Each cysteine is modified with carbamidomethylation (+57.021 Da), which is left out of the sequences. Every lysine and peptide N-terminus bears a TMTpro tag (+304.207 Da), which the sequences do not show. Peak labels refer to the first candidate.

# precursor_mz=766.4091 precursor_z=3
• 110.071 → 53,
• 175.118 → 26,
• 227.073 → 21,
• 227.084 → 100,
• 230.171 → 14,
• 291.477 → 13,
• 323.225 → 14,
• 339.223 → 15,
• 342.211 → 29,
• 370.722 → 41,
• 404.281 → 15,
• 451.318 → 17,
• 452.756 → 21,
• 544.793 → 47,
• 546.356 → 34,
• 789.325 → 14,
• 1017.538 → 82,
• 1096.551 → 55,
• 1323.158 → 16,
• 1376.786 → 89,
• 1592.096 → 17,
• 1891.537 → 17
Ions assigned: 175.118 [y1]; 1096.551 [y10]; 546.356 [b2]; 342.211 [b3++]; 370.722 [b4++]; 1017.538 [b6]; 544.793 [b7++]; 110.071 [imm. H]
Best hit: LQHGYNAIGFSQGGQFLR
Estimated probability: 90%
PTMs: only the fixed ones | Molecular formula: C98[13C]7H158N28[15N]2O28 | Theoretical neutral mass: 2296.2037 Da | Share of listed intensity explained: 49% | Cleavages seen: 7 of 17 | Protein: Palmitoyl-protein thioesterase 1 (Ppt1, P45479) | Protein positions: 105-122 | Species: Rattus norvegicus | Residues the ladder does not order: L1-Q2, Y5-N6, G9-L17

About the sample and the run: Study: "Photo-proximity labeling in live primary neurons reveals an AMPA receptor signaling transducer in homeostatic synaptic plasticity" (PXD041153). Sample from Rattus norvegicus. The sample: material: primary neurons. The digest was prepared with trypsin. Instrument for these spectra: Orbitrap Exploris 480. The software merged each recognised isotope cluster into one peak at charge 1.